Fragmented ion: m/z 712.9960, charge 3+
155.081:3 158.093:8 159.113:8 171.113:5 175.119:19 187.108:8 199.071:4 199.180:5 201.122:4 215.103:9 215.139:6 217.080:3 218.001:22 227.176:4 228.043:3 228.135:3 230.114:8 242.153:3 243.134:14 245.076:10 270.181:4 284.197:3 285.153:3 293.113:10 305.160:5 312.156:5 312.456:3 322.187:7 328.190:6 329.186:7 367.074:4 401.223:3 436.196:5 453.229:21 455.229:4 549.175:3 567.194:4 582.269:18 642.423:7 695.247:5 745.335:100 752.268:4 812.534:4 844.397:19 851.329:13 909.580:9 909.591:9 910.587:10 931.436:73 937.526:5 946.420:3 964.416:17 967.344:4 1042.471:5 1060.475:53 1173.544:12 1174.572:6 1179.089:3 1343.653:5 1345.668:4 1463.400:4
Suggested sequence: GSC[+119.0041]VTQVGLLESVYEMFR (0.40)
Observed mass: 2135.966 Da
Fragment ions: 158.093 -> y1-NH3, 159.113 -> internal SV-CO, 171.113 -> internal GL, 175.119 -> y1, 187.108 -> internal SV, 199.071 -> internal ES-H2O, 199.180 -> internal LL-CO, 201.122 -> internal VT, 215.139 -> internal LE-CO, 217.080 -> internal ES, 227.176 -> internal LL, 228.135 -> internal QV, 230.114 -> internal TQ, 243.134 -> internal LE, 270.181 -> internal VGL, 284.197 -> internal GLL, 285.153 -> internal QVG, 293.113 -> internal YE, 305.160 -> y2-NH3, 322.187 -> y2, 367.074 -> b3, 436.196 -> y3-NH3, 453.229 -> y3, 549.175 -> b5-H2O, 567.194 -> b5, 582.269 -> y4, 695.247 -> b6, 745.335 -> y5, 844.397 -> y6, 851.329 -> b8, 931.436 -> y7, 946.420 -> b9-H2O, 964.416 -> b9, 1042.471 -> y8-H2O, 1060.475 -> y8, 1173.544 -> y9, 1343.653 -> y11

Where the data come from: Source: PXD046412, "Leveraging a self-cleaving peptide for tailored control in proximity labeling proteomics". organism=Homo sapiens. The study tests a T2A self-cleaving peptide and a non-cleavable mutant as matched controls for TurboID proximity labeling, so that the protein of interest is present in both experimental and control setups. It is applied to find interactors of the glucocorticoid receptor and the SARS-CoV-2 nucleocapsid and NSP7 proteins in doxycycline-inducible human cells. The sample: material: cells; extract: streptavidin pull-down of biotinylated proteins. The proteins were cleaved with trypsin. The spectra were recorded on Q Exactive HF. Fragments with a clear isotope pattern were recalculated as singly charged ions.